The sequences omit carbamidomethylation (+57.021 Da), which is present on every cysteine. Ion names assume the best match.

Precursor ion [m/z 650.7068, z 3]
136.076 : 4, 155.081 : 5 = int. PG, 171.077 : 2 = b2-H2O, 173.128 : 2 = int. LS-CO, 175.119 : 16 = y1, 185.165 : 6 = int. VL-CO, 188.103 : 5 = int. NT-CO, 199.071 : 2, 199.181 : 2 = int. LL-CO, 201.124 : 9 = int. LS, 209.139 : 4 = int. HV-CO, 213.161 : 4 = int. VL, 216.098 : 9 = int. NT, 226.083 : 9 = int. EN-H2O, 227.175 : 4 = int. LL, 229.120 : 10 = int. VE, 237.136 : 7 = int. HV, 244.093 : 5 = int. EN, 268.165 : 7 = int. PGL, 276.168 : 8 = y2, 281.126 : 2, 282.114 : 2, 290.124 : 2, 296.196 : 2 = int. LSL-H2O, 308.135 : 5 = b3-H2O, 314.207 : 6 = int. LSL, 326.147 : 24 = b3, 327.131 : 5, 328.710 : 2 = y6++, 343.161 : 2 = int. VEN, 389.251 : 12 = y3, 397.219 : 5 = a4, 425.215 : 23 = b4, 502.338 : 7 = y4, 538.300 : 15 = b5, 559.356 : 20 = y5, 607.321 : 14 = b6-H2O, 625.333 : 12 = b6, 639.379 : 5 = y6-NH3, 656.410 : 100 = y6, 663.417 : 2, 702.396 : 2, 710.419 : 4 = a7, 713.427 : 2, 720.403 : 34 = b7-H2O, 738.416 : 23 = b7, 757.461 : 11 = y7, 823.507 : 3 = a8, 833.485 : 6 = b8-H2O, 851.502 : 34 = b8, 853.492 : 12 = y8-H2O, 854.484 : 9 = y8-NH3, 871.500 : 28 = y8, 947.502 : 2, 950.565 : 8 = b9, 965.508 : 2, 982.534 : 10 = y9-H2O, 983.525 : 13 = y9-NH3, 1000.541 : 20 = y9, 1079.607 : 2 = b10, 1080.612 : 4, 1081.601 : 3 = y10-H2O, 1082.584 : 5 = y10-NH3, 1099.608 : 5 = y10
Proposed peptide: STHVLSLLVENTPGLLTR [very strong]
Modified residues: none | Elemental formula: C86H148N24O27 | Error: +2.0 ppm | Backbone bonds with an ion: 15 of 17 | Observed mass: 1949.099 Da

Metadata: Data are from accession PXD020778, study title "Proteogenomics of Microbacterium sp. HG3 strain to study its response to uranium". The biological material was derived from Microbacterium sp. Sample details: strain: HG3. Digestion protease: trypsin. For these measurements the instrument was Q Exactive HF.